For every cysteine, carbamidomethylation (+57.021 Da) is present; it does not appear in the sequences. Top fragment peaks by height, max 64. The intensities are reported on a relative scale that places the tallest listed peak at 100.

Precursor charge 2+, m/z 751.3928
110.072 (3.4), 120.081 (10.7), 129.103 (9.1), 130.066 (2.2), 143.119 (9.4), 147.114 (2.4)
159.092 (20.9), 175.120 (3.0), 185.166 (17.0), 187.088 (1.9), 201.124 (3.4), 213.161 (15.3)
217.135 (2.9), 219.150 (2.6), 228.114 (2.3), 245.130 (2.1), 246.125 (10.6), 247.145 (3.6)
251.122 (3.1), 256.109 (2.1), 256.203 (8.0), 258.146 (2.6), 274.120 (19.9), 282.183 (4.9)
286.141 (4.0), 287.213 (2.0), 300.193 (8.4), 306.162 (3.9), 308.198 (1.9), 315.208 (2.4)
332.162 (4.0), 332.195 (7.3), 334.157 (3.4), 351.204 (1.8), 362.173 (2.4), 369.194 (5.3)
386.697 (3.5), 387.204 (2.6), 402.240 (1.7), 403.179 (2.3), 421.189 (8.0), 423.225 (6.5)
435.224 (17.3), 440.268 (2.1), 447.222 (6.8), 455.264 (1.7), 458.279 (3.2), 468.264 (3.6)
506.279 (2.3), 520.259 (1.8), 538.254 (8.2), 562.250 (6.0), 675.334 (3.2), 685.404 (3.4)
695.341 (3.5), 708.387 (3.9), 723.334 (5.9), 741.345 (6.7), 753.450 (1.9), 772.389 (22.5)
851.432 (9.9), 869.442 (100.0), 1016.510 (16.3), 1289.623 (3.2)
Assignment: VLSWFPPLDDGGAK, 99%
Theoretical neutral mass: 1500.7613 Da | Matched intensity: 80% | Source protein: Titin (TTN, Q8WZ42) | Residues: 22500-22513 | Protein's organism: Homo sapiens | Measured neutral mass: 1500.771 Da | Residues the ladder does not order: V1-L2, G11-A13
Annotated peaks: 147.114: y1, 332.195: y4, 447.222: y5, 562.250: y6, 675.334: y7, 772.389: y8, 386.697: y8(2+), 869.442: y9, 435.224: y9(2+), 1016.510: y10, 1289.623: y12, 213.161: b2, 300.193: b3, 129.103: y1-H2O, 201.124: y2-NH3, 258.146: y3-NH3, 851.432: y9-H2O, 282.183: b3-H2O, 468.264: b4-H2O, 185.166: a2, 217.135: int. FP-CO, 245.130: int. FP, 246.125: int. SW-CO, 256.109: int. SW-H2O, 274.120: int. SW, 306.162: int. WF-CO, 308.198: int. PPL, 334.157: int. WF, 369.194: int. LSW-H2O, 387.204: int. LSW, 403.179: int. SWF-H2O, 421.189: int. SWF, 423.225: int. PPLD, 455.264: int. FPPL, 538.254: int. PPLDD, 120.081: imm. F, 159.092: imm. W

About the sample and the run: The sample under study is from Homo sapiens. Recorded for this sample: clinical group: histologically normal; time: adult; material: heart; extract: basic reversed-phase peptide fractionation; method: basic reversed-phase fractionation, LTQ Orbitrap Velos; fraction: 17. Fragmentation by HCD.